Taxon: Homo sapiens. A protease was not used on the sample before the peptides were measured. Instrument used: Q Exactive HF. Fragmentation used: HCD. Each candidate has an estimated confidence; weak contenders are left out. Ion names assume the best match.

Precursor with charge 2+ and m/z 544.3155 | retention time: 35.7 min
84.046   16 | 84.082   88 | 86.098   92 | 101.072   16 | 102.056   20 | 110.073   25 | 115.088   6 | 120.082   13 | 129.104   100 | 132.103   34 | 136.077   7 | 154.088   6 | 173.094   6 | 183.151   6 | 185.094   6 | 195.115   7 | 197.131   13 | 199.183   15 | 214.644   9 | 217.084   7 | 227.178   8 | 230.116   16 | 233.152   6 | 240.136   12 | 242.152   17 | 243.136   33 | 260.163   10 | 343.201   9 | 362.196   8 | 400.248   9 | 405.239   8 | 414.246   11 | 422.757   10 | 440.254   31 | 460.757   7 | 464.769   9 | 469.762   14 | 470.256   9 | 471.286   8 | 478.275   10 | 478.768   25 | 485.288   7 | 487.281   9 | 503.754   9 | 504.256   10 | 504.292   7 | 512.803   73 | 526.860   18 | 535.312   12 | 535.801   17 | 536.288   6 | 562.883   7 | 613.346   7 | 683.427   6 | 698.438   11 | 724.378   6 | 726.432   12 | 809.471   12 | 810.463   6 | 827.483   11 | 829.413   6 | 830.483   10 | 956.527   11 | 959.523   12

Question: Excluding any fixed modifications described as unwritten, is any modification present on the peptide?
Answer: None.

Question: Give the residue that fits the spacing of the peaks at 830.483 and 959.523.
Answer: A difference of 129.040 is observed; it matches glutamate (E), residue mass 129.043.

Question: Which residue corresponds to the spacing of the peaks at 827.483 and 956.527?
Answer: A difference of 129.044 is observed; it matches glutamate (E), residue mass 129.043.

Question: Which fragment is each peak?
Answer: 132.103 y1 +L, 830.483 y8, 959.523 y9 +E, 485.288 b4, 683.427 b6 +VV, 827.483 b8 +GS, 414.246 b8++, 956.527 b9 +E, 478.768 b9++, 243.136 y2-H2O, 240.136 b2-H2O, 809.471 b8-H2O, 810.463 b8-NH3, 405.239 b8-H2O++, 469.762 b9-H2O++, 470.256 b9-NH3++, 535.312 precursor-H2O++, 535.801 precursor-NH3++, 343.201 int. VVGS, 84.046 imm E-H2O, 84.082 imm K-NH3, 86.098 imm L/I, 102.056 imm E

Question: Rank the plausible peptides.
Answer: KEARVVGSEL
Match probability: 0.90
Alternative assignments: KEGKVREEI (prob. 0.10)
More than one sequence is compatible with the scan.

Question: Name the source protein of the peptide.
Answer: Nischarin (NISCH, Q9Y2I1), residues 17 to 26.